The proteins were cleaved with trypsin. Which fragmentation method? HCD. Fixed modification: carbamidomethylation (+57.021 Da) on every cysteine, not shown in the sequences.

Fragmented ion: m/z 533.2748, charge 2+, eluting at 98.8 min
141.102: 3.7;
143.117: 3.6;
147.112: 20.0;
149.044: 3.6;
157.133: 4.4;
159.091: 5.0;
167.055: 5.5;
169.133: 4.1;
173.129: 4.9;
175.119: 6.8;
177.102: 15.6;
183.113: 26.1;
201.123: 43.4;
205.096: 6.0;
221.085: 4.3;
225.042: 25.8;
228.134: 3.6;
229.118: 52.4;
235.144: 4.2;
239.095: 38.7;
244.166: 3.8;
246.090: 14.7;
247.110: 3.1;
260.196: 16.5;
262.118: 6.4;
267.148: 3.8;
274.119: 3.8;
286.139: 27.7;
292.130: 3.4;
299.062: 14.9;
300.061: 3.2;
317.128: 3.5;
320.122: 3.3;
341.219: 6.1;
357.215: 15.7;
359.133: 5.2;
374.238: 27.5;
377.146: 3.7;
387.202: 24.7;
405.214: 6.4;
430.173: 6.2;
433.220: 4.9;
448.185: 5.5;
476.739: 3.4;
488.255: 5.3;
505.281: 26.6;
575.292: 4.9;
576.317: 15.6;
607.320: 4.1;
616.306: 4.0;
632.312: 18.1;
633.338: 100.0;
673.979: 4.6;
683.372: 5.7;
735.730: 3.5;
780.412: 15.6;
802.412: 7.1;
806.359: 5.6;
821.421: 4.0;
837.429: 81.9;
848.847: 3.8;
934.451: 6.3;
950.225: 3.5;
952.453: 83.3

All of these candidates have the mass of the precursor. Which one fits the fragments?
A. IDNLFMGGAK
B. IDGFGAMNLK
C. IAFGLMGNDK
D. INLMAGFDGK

Pick B, IDGFGAMNLK. Matching the b and y ions to the spectrum gives 5 for A, 11 for B, 4 for C and 5 for D.

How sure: 99%
Labelled peaks: y1 (147.112) | internal GF-CO (177.102) | a2 (201.123) | internal GF (205.096) | internal NL (228.134) | b2 (229.118) | internal MN (246.090) | y2 (260.196) | internal GFG (262.118) | b3 (286.139) | internal AMN (317.128) | internal DGF (320.122) | y3-NH3 (357.215) | y3 (374.238) | internal DGFG (377.146) | y4-NH3 (488.255) | y4 (505.281) | y5 (576.317) | y6-NH3 (616.306) | y6 (633.338) | y7 (780.412) | y8 (837.429) | y9-H2O (934.451) | y9 (952.453)
Probable second peptide in the scan: QIQIEAIAVGNGTAGR (3+, m/z 533.29): y1 (175.119) | y6 (575.292) | y7 (632.312) | b6 (683.372) | y9 (802.412)